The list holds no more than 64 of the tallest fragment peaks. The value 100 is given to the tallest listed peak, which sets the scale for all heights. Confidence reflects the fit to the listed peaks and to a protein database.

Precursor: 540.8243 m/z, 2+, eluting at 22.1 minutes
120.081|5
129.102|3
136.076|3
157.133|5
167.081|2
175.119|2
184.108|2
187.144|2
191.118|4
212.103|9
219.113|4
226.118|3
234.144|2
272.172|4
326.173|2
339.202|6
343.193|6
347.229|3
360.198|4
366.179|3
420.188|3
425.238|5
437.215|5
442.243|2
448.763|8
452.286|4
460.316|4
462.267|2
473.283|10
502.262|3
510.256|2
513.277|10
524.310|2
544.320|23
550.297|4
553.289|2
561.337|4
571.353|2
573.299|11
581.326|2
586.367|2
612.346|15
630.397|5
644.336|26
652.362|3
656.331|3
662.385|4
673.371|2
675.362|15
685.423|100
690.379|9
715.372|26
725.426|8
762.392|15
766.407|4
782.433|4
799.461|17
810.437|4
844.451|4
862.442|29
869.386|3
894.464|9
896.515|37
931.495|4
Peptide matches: {"AIPNPQILSK": 0.99}
Elemental formula: C49H85N13O14; Calculated monoisotopic mass: 1079.6339 Da; Explained intensity: 38%; Bonds covered: 6 of 9; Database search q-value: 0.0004; Protein match: HTH cro/C1-type domain-containing protein (PPAR00522_LOCUS13668, A0A7S0V6A5); Position in protein: 116-125; Precursor neutral mass: 1079.634 Da; Residues whose order the peaks leave open: A1-I2, P5-Q6, S9-K10
Peak annotations: 129.102 is y(1)-H2O+; 157.133 is a(2)+; 234.144 is y(2)+; 339.202 is int(PQI); 347.229 is y(3)+; 437.215 is int(PNPQ); 448.763 is y(8)++; 452.286 is int(PQIL); 460.316 is y(4)+; 550.297 is int(PNPQI); 685.423 is y(6)+; 782.433 is y(7)-NH3+; 799.461 is y(7)+; 896.515 is y(8)+

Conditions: The origin of the sample is Polytomella sp. SAG 198.80. Sample details: strain: SAG 198.80; material: cells; medium: HAP medium with acetate (1 gC/L); time: exponential growth phase. Proteolysis: trypsin. Spectrometer: Q Exactive HF.